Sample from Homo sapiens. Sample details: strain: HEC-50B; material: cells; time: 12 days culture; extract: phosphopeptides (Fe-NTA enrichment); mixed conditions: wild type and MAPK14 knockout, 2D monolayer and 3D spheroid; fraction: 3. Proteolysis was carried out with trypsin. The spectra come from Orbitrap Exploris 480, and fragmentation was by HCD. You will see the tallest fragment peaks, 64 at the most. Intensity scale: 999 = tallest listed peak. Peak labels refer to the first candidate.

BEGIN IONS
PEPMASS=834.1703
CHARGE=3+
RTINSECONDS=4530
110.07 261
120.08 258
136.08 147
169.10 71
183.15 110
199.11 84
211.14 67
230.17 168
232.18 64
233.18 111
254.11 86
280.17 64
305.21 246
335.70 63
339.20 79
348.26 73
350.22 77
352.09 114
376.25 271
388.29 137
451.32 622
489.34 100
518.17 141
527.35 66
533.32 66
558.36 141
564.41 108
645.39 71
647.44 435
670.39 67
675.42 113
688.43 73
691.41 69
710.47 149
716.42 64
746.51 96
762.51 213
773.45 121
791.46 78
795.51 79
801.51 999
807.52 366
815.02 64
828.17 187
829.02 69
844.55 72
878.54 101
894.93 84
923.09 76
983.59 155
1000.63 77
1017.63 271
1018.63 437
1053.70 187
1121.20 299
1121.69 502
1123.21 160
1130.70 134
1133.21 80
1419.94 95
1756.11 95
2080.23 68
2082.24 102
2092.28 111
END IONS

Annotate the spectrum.
183.15 (int PI-28), 211.14 (int PI), 305.21 (intact tag), 339.20 (int AGPI), 348.26 (a(1)), 376.25 (b(1)), 451.32 (y(1)), 489.34 (b(2)), 527.35 (y(7)(2+)), 558.36 (b(3)-98), 645.39 (b(4)-98), 647.44 (y(3)), 675.42 (b(11)-98(2+)), 710.47 (y(10)(2+)), 716.42 (b(5)-98), 746.51 (y(4)), 773.45 (b(6)-98), 801.51 (parent-98(3+)), 828.17 (parent-18(3+)), 829.02 (b(14)-98(2+)), 878.54 (b(15)-98(2+)), 923.09 (y(15)(2+)), 983.59 (b(8)-98), 1053.70 (y(7)), 1419.94 (y(10))

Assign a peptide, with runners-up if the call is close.
1) (tmtpro)-ALS(ph)SAGPIPIRPPIVPVK(tmtpro)	0.95

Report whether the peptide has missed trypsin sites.
No.